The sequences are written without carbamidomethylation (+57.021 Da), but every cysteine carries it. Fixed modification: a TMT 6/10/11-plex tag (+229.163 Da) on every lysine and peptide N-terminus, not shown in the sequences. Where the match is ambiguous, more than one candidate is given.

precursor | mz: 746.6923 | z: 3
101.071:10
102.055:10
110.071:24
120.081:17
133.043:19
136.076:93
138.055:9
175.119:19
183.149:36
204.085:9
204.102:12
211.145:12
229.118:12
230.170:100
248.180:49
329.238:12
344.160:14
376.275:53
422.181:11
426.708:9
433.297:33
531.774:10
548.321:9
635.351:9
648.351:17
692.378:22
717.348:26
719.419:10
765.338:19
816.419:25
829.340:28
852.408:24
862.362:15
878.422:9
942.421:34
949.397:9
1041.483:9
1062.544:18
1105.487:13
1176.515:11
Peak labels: 376.28 -> y1; 433.30 -> y2; 548.32 -> y3; 635.35 -> y4; 692.38 -> y5; 852.41 -> y6; 426.71 -> y6 2+; 1062.54 -> y8; 531.77 -> y8 2+; 829.34 -> b4; 942.42 -> b5; 1105.49 -> b6; 1176.52 -> b7; 765.34 -> b4-CH4SO; 878.42 -> b5-CH4SO; 1041.48 -> b6-CH4SO; 183.15 -> int. PI-CO; 211.15 -> int. PI; 102.06 -> immonium E; 133.04 -> immonium C(cam); 136.08 -> immonium Y; 230.17 -> cleaved tag
Interpretation: M[Oxidation]CYEIYAPICGSDGK
Reliability: secure, 99%
Molecular formula: C91[13C]8H154N20[15N]2O30S3; Precursor error: -1.0 ppm; Share of listed intensity explained: 66%; Taxon: Equus caballus; Observed mass: 2237.055 Da; Order taken from the database: M1-E4, P8-I9

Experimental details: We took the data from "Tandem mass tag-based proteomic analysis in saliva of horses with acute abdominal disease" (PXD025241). Sample source (organism): Equus caballus. Sample details: material: saliva; mixed conditions: acute abdominal disease and healthy horses with pooled internal standard. Digestion of the proteins employed trypsin. Spectra were acquired on Q Exactive Plus.